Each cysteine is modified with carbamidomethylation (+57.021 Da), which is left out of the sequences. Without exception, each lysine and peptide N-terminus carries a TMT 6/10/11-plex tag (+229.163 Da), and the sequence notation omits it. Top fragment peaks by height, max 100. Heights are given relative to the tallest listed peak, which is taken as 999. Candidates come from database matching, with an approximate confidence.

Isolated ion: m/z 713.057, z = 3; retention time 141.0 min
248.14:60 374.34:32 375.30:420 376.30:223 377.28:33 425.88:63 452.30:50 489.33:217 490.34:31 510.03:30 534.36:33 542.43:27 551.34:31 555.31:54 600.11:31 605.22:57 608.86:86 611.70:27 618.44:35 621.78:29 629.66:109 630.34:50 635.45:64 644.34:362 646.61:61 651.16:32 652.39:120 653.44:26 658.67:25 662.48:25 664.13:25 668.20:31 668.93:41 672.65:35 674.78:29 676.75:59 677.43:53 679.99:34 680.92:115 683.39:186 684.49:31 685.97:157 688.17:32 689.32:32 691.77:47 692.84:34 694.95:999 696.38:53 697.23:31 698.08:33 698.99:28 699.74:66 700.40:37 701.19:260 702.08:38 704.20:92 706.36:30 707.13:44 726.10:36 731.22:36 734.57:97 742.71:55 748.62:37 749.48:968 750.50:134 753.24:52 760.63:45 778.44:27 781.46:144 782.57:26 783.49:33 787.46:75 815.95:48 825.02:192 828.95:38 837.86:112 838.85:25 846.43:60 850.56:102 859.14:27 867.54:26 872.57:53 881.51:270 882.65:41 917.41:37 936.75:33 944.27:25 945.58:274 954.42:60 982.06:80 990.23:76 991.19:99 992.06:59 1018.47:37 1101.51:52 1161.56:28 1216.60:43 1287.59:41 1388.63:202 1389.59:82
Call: PLDQPSSFDATPYIK (0.99)
Mods: only the fixed ones
Theoretical neutral mass: 2136.1509 Da
Explained intensity: 57%
Bonds covered: 11 of 14
Source protein: Cullin-associated NEDD8-dissociated protein 1 (CAND1, Q86VP6)
Location: 552-566
Taxon: Homo sapiens
Precursor neutral mass: 2136.149 Da
Residues the ladder does not order: P1-D3, P5-S6
Annotated peaks: 694.95: b(11)++; 749.48: y(4); 375.30: y(4)++; 644.34: b(10)++; 881.51: b(14)++; 376.30: y(1); 489.33: y(2); 1388.63: b(11); 825.02: b(13)++; 683.39: b(4); 685.97: b(11)-H2O++; 750.50: y(4) iso1; 652.39: y(3); 850.56: y(5); 734.57: b(12)-H2O++; 608.86: b(9)++; 1389.59: b(11) iso1; 954.42: b(7); 555.31: b(3); 1101.51: b(8); 1216.60: b(9); 1287.59: b(10); 377.28: y(1) iso1; 684.49: b(4) iso1; 490.34: y(2) iso1; 653.44: y(3) iso1; 867.54: b(6)

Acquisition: The sample under study is from Homo sapiens. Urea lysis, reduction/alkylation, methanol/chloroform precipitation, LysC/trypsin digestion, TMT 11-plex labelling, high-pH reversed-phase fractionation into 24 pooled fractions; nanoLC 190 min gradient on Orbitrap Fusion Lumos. The sample: run type: fraction series; strain: Jurkat; material: cells; health: T-cell acute lymphoblastic leukemia cell line; time: 4 hours; tmt channels: vehicle (DMSO) x3, ALV1 1 µM, ALV2 1 µM; fraction: 1. The digesting enzyme was trypsin. Instrument: Orbitrap Fusion Lumos (fragmentation by CID). The fragment scans are low resolution (about ±0.5 m/z).